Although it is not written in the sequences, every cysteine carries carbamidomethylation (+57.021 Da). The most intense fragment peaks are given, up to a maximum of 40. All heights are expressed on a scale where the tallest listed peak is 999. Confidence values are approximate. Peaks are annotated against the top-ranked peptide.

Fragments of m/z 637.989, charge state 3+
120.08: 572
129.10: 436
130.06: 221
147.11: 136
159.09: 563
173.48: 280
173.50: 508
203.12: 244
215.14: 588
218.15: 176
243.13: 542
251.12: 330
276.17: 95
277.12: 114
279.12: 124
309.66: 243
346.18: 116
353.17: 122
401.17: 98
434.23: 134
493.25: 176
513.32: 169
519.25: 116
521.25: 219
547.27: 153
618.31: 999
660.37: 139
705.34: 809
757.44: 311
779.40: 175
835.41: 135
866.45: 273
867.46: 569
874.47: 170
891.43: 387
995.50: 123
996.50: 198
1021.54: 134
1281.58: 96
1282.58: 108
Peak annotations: y1+ (147.11) | y2+ (218.15) | y4+ (434.23) | y5+ (521.25) | y6+ (618.31) | y6++ (309.66) | y7+ (705.34) | y7++ (353.17) | y8+ (891.43) | y11+ (1281.58) | y14++ (835.41) | b2+ (243.13) | b7+ (874.47) | b8+ (1021.54) | y1-H2O+ (129.10) | a2+ (215.14) | int(FK) (276.17) | int(EF) (277.12) | int(PSSE) (401.17) | int(FKNE) (519.25) | F immonium (120.08) | W immonium (159.09) | y11+ iso1 (1282.58)
Sequences that fit:
1. LEIFKNEFWSPSSEAK (confidence 99%)
Chemical formula: C89H130N20O27
Calculated monoisotopic mass: 1910.9414 Da
Matched intensity: 63%
Backbone bonds with an ion: 10 of 15
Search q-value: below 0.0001

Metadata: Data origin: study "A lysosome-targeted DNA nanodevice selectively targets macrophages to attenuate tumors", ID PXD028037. Species: Mus musculus. Peptides were generated by digestion with trypsin. Instrument: Orbitrap Fusion Lumos, HCD.